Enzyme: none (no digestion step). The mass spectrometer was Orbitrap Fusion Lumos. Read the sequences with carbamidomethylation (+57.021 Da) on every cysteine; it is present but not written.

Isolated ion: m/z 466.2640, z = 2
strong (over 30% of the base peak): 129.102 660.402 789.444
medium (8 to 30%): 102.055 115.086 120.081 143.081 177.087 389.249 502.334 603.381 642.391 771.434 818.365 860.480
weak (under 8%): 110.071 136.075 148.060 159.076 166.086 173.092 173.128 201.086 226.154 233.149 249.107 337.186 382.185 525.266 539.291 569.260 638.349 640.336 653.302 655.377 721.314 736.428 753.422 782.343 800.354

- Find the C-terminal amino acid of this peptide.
  Residue: leucine or isoleucine (L/I).

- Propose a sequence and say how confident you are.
  AAEGTLRTL
Match probability: 0.99

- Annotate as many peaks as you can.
  imm. E (102.055), a2 (115.086), b2 (143.081), int(GT) (159.076), int(AE-CO) (173.092), int(AE) (201.086), y2 (233.149), y3 (389.249), y4 (502.334), b6-H2O (525.266), y5 (603.381), y6-H2O (642.391), y6 (660.402), y7-H2O (771.434), y7 (789.444), y8 (860.480)

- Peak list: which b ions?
  b2.

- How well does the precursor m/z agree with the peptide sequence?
  The m/z should be 466.2640 in theory, so the error is 0.0 ppm.